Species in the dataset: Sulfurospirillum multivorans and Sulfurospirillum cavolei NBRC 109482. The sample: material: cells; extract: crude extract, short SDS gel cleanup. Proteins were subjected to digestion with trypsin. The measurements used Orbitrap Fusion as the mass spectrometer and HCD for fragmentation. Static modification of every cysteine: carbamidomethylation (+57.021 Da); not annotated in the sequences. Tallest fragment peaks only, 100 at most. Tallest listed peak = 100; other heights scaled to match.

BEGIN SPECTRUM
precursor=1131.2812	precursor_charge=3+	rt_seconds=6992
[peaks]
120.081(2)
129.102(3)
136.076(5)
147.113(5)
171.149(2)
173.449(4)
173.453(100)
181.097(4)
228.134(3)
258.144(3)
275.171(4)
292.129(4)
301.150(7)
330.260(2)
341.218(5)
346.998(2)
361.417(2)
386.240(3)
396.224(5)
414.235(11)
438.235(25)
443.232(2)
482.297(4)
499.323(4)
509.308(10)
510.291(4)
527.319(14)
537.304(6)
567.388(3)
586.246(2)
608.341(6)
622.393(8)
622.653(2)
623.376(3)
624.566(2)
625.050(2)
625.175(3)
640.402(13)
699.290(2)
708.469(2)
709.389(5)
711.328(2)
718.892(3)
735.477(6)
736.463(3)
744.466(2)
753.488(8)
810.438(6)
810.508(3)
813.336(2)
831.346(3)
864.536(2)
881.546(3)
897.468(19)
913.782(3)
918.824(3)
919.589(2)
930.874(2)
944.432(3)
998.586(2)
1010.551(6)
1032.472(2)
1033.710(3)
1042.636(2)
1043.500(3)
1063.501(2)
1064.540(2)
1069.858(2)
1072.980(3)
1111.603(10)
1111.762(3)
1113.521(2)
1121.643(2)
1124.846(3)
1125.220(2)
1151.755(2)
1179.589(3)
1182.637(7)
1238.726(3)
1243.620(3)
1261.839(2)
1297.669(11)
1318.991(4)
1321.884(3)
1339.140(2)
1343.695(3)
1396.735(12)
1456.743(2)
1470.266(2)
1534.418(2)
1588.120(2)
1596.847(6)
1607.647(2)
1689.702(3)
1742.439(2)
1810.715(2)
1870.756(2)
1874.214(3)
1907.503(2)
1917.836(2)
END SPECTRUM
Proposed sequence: SVNLLLIGANDATTAELVSLVDATLSTTAVYQK (0.99)
Calculated monoisotopic mass: 3390.8134 Da | Precursor mass error: +2.5 ppm | Explained intensity: 50% | Observed mass: 3390.822 Da | Order taken from the database: S1-N3, N10-V18, S19-L20
Annotated peaks: 438.235: y3 | 897.468: y8 | 527.319: b5 | 640.402: b6 | 1396.735: y13 | 1297.669: y12 | 414.235: b4 | 1111.603: y10 | 509.308: b5-H2O | 622.393: b6-H2O | 753.488: b7 | 301.150: b3 | 1182.637: y11 | 1596.847: y15 | 1010.551: y9 | 735.477: b7-H2O | 810.438: y7 | 537.304: y4 | 608.341: y5 | 147.113: y1 | 341.218: internal-NLL | 709.389: y6 | 396.224: b4-H2O | 136.076: Imm-Y | 275.171: y2 | 510.291: b5-NH3 | 292.129: internal-YQ | 499.323: a5 | 623.376: b6-NH3 | 881.546: b9 | 810.508: b8 | 129.102: y1-H2O | 258.144: y2-NH3 | 386.240: a4 | 228.134: internal-NL | 736.463: b7-NH3